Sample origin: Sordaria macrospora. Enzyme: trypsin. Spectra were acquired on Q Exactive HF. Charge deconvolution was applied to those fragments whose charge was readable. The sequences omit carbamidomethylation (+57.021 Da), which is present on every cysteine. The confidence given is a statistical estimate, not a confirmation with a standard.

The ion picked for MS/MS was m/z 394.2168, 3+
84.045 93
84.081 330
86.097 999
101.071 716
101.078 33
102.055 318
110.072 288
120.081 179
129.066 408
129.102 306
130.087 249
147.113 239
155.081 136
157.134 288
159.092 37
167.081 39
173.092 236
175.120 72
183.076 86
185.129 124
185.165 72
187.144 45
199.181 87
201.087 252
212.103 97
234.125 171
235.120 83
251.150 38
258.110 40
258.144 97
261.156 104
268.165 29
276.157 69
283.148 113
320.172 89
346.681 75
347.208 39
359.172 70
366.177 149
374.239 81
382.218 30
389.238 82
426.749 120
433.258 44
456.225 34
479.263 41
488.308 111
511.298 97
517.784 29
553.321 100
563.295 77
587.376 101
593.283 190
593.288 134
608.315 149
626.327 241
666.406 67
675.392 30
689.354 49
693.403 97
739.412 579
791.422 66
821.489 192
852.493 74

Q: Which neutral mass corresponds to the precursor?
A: Mass (neutral) 1179.629 Da, computed as (m/z − 1.00728) × 3.

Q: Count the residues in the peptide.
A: 11 residues.

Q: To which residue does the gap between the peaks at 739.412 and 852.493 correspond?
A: The spacing of 113.081 matches leucine or isoleucine (L/I), whose residue mass is 113.084.

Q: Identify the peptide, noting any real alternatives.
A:
  GAEAILS(fo)HLNK, probability 90%

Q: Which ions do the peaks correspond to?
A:
84.045  immonium E-H2O
84.081  immonium K-NH3
86.097  immonium L/I
101.071  a2+
102.055  immonium E
110.072  immonium H
129.066  b2+
129.102  y1-H2O+
130.087  y1-NH3+
147.113  y1+
157.134  AI-CO internal
173.092  AE-CO internal
183.076  AE-H2O internal
185.129  AI internal
201.087  AE internal
251.150  HL internal
258.110  b3+
261.156  y2+
366.177  LS(fo)H internal
374.239  y3+
426.749  y7++
479.263  ILS(fo)H internal
511.298  y4+
517.784  y9-H2O++
608.315  y5-H2O+
626.327  y5+
739.412  y6+
852.493  y7+

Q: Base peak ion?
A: The signal at m/z 86.097 corresponds to immonium L/I, namely the immonium ion of leucine or isoleucine.